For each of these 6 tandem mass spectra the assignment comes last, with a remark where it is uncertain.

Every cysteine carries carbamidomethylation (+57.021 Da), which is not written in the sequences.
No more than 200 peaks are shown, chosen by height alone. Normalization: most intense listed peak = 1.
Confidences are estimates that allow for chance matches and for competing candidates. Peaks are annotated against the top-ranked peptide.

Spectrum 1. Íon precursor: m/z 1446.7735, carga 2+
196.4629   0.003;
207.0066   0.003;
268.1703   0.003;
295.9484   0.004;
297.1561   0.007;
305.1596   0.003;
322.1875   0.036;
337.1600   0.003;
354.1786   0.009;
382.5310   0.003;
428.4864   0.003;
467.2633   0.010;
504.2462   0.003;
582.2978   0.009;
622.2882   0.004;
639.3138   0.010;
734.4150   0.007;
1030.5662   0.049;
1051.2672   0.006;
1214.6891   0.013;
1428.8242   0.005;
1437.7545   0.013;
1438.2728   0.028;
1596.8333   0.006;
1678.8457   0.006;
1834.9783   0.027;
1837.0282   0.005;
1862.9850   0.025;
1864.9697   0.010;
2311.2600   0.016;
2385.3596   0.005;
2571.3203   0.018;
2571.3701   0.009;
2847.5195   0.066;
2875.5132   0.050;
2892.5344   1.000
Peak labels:
322.1875	y2
734.4150	y6
1030.5662	y9
1214.6891	y11
1428.8242	y13
2311.2600	y23
582.2978	b5
639.3138	b6
1678.8457	b17
1862.9850	b19
2571.3203	b26
305.1596	y2-NH3
622.2882	b6-NH3
1834.9783	a19
1437.7545	precursor-H2O^2
1438.2728	precursor-NH3^2
2892.5344	precursor
Sequences that fit:
1. [-17.0265]-QTVNRGPGLGSTQGQTIALPAQGLIEFR, weak, 60%
2. anything else, weak, 40%

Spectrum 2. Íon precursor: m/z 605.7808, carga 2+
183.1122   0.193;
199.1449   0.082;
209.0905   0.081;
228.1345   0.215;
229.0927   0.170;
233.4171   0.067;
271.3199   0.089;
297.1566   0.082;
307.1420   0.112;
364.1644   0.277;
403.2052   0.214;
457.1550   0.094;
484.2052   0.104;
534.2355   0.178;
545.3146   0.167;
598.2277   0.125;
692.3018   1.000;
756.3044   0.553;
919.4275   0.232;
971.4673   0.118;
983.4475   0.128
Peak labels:
307.1420	y2
364.1644	y3
598.2277	y5
756.3044	y7
983.4475	y10
228.1345	b2
534.2355	y5-CH4SO
692.3018	y7-CH4SO
919.4275	y10-CH4SO
229.0927	int NGG
Sequences that fit:
1. LNGGLGTSM[+15.9949]GCK, strong, 90%
Mods: oxidation on M9 | Chemical formula: C47H83N15O18S2 | Calculated mass: 1209.5482 Da | Error: -0.9 ppm | Taxon: Homo sapiens

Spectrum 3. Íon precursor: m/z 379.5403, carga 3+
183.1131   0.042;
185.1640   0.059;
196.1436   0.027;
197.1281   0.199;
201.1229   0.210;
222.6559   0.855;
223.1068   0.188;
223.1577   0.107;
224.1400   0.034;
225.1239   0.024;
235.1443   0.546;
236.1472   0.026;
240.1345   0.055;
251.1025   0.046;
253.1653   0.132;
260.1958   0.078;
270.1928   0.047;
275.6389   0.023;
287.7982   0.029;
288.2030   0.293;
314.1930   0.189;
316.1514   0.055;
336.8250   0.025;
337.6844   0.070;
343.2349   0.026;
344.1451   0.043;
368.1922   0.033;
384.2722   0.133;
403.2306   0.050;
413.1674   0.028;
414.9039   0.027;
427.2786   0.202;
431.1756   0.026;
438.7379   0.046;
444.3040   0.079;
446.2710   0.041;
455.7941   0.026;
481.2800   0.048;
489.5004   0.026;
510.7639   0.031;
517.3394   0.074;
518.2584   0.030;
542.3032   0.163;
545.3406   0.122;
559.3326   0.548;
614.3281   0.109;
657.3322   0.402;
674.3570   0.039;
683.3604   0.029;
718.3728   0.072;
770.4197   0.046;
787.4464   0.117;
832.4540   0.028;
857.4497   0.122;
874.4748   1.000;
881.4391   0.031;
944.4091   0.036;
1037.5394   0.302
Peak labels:
444.3040	y3
222.6559	y3^2
559.3326	y4
674.3570	y5
337.6844	y5^2
787.4464	y6
874.4748	y7
1037.5394	y8
314.1930	y2-NH3
427.2786	y3-NH3
542.3032	y4-NH3
657.3322	y5-NH3
770.4197	y6-NH3
857.4497	y7-NH3
510.7639	y8-NH3^2
235.1443	a2
183.1131	int SL-H2O
201.1229	int SL
223.1068	int YS-CO
251.1025	int YS
270.1928	int IR
316.1514	int SLD
344.1451	int LDD
431.1756	int SLDD
223.1577	y3^2 13C
236.1472	a2 13C
Sequences that fit:
1. VYSLDDIRR, very strong, 99%
Mods: none | Chemical formula: C49H81N15O16 | Calculated mass: 1135.5986 Da | Error: +0.4 ppm | Taxon: Homo sapiens

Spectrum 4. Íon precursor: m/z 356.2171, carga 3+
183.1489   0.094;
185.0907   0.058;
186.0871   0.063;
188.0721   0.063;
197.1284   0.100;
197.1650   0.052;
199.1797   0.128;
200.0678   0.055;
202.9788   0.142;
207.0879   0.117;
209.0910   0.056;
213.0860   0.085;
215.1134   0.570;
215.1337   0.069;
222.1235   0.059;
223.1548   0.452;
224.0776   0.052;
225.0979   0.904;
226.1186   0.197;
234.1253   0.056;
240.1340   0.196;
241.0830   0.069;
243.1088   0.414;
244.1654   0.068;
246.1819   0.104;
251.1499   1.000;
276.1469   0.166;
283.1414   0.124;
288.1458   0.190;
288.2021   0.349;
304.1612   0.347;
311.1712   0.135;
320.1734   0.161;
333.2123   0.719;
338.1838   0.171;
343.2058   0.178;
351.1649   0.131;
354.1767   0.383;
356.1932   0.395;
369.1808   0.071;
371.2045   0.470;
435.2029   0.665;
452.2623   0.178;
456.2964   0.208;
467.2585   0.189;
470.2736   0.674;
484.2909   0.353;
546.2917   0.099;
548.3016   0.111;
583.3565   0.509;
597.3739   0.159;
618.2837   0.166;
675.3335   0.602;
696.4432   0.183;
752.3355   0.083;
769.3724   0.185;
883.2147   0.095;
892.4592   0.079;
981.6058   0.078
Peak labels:
246.1819	y2
333.2123	y3
470.2736	y4
583.3565	y5
696.4432	y6
371.2045	b5
484.2909	b6
597.3739	b7
452.2623	y4-H2O
226.1186	b3-NH3
283.1414	b4-NH3
354.1767	b5-NH3
467.2585	b6-NH3
456.2964	a6
186.0871	int GGA
243.1088	int GGGA
320.1734	int LHS-H2O
338.1838	int LHS
Sequences that fit:
1. KGGGALLHSVK, very strong, 99%
Mods: none | Chemical formula: C47H83N15O13 | Calculated mass: 1065.6295 Da | Error: -0.0 ppm | Taxon: Homo sapiens

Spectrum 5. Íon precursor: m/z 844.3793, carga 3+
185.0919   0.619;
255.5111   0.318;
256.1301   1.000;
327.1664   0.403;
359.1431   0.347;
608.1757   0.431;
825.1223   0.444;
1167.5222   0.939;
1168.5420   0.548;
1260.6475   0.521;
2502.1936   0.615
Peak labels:
1167.5222	y11
185.0919	b2
256.1301	b3
327.1664	b4
Sequences that fit:
1. [+42.0106]-AAAAAAGPSPGSGPGDSPEGPEGEAPER, weak, 60%
2. anything else, weak, 40%

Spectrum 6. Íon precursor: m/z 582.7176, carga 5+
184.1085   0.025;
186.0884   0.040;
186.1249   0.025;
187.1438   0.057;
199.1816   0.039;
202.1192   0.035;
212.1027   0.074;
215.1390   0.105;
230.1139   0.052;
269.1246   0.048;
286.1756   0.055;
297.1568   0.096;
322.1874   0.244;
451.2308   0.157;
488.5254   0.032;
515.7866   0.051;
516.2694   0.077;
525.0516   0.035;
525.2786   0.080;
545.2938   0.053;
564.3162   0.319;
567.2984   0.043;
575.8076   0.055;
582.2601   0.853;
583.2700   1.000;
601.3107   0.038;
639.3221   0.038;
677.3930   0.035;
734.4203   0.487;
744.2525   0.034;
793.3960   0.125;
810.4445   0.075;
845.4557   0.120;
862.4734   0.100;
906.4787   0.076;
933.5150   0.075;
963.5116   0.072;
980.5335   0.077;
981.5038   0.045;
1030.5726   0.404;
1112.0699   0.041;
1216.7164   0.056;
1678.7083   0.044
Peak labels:
322.1874	y2
451.2308	y3
564.3162	y4
677.3930	y5
734.4203	y6
862.4734	y7
933.5150	y8
1030.5726	y9
515.7866	y9^2
230.1139	b2
980.5335	b10
845.4557	y7-NH3
212.1027	b2-H2O
639.3221	b6-NH3
793.3960	b8-NH3
906.4787	b9-NH3
963.5116	b10-NH3
525.2786	b11-H2O^2
575.8076	b12-H2O^2
202.1192	a2
186.0884	int QG
187.1438	int TI-CO
215.1390	int TI
286.1756	int TIA
297.1568	int PAQ
Sequences that fit:
1. QTVNRGPGLGSTQGQTIALPAQGLIEFR, strong, 90%
Mods: none | Chemical formula: C126H209N39O40 | Calculated mass: 2908.5519 Da | Error: -0.1 ppm | Taxon: Homo sapiens

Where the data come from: The specimen is from Homo sapiens. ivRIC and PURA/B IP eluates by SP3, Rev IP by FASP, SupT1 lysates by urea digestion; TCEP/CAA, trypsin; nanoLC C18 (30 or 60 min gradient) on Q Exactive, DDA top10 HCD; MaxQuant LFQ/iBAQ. Proteins were digested with trypsin. The peptides were measured on Q Exactive. Peaks come from MaxQuant's processed lists, in which most multiply charged fragments are given as 1+.